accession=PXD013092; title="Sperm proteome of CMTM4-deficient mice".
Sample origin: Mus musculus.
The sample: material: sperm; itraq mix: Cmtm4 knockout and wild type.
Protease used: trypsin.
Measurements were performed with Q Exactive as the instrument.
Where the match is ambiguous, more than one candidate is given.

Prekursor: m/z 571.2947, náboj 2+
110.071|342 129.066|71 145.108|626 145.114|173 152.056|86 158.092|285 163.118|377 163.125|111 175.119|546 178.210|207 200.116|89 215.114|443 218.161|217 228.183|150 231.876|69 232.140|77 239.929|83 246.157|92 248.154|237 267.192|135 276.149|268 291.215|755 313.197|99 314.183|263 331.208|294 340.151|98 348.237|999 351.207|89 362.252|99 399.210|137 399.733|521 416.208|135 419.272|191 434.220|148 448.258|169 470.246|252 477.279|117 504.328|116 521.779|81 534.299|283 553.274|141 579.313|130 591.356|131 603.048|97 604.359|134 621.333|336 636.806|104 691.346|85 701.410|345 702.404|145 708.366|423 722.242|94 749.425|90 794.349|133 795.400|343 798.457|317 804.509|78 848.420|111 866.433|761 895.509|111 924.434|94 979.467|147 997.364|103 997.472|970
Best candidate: [+144.1021]-MASSSGEGK[+144.1021] - 90%
Modifications: an iTRAQ 4-plex tag on the N-terminus and an iTRAQ 4-plex tag on K9
Chemical formula: C40[13C]6H80N12[15N]2O17S
Monoisotopic mass: 1140.5689 Da
Cleavages seen: 8 of 8
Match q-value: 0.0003
Protein match: NADPH--cytochrome P450 reductase (Por, P37040)
Taxon: Mus musculus
Neutral mass: 1140.575 Da
Fragment matches: 145.108: cleaved tag; 248.154: a1; 276.149: b1; 291.215: y1; 331.208: y2-NH3; 348.237: y2; 416.208: b3-H2O; 434.220: b3; 477.279: y3; 534.299: y4; 621.333: y5; 708.366: y6; 794.349: b7; 795.400: y7; 848.420: y8-H2O; 866.433: y8